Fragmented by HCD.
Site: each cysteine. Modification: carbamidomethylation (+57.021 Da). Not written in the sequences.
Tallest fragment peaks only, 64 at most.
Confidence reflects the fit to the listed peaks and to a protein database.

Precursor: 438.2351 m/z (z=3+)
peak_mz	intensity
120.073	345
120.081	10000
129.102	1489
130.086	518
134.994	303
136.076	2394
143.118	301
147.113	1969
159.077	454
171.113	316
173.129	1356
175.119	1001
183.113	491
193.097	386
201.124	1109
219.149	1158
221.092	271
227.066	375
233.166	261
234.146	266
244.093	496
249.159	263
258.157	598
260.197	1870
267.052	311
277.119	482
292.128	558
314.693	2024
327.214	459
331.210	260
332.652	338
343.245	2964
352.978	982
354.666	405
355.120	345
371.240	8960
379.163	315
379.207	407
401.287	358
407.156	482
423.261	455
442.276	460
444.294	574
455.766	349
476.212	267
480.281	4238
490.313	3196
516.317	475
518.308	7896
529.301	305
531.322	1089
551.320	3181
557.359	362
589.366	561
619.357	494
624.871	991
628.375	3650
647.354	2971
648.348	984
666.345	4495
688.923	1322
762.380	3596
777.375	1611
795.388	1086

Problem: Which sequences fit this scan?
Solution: RTLFEDAGYLK
Probability correct: 0.99
Next best: -

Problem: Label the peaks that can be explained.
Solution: y1 at 147.113 | y2 at 260.197 | y3 at 423.261 | y4 at 480.281 | y5 at 551.320 | y6 at 666.345 | y7 at 795.388 | b2 at 258.157 | b3 at 371.240 | b4 at 518.308 | b5 at 647.354 | b6 at 762.380 | y1-H2O at 129.102 | y1-NH3 at 130.086 | y7-H2O at 777.375 | a3 at 343.245 | a4 at 490.313 | a5 at 619.357 | internal GY-CO at 193.097 | internal GY at 221.092 | internal DAG at 244.093 | internal FE at 277.119 | internal AGY at 292.128 | internal DAGY at 407.156 | imm(F) at 120.081 | imm(Y) at 136.076

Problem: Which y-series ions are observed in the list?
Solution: y1, y2, y3, y4, y5, y6 and y7.

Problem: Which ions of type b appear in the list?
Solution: b2, b3, b4, b5 and b6.

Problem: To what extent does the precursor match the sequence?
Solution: Theoretical m/z = 438.2347, thus error = +0.9 ppm.